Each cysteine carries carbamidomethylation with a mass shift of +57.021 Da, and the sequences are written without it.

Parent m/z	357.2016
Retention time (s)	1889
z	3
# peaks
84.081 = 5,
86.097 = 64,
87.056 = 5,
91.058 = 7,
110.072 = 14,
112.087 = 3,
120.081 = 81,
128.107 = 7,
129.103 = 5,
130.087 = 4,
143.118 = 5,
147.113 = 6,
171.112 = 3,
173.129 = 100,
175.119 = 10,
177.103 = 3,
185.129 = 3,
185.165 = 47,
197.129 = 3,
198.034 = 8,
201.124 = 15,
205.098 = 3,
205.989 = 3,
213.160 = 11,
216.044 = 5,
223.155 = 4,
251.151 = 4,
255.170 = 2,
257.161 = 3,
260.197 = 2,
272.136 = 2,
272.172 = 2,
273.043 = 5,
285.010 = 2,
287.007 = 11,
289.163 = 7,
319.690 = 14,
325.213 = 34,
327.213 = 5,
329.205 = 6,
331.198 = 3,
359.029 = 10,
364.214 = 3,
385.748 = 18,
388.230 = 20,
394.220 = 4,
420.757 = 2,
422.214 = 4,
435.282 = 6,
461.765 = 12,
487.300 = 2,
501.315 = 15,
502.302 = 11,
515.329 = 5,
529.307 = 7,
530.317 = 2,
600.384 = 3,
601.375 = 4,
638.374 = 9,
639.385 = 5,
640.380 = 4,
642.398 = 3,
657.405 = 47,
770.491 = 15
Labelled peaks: y1 at 175.119, y3 at 289.163, y4 at 388.230, y5 at 501.315, y6 at 638.374, y6^2+ at 319.690, y10^2+ at 461.765, b2 at 205.098, y3-17 at 272.136, a2 at 177.103, imm. L/I at 86.097, imm. H at 110.072, imm. R-17 at 112.087, imm. F at 120.081
Proposed peptide: FGGGLHIVGGR
Conf.: very strong
Modifications: none | Chemical formula: C48H76N16O12 | Calculated monoisotopic mass: 1068.5829 Da | Precursor mass error: +0.1 ppm | Intensity explained: 35% | Bonds covered: 7 of 10 | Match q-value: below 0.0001 | Source protein: Probable cell division protein WhiA (whiA, Q0RH03) | Residues: 30-40 | Observed mass: 1068.583 Da | Order not shown by the fragments: G3-L5
Further peaks fit a co-eluting peptide: SIVLGLRPSK [z=3] - y1 at 147.113, b2 at 201.124, y3 at 331.198, y4 at 487.300, y5 at 600.384, y6 at 657.405, y7 at 770.491

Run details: The biological source of the sample is Frankia alni ACN14a. Experimental condition: strain: ACN14a. Digestion of the proteins employed trypsin. Spectra were acquired on Q Exactive.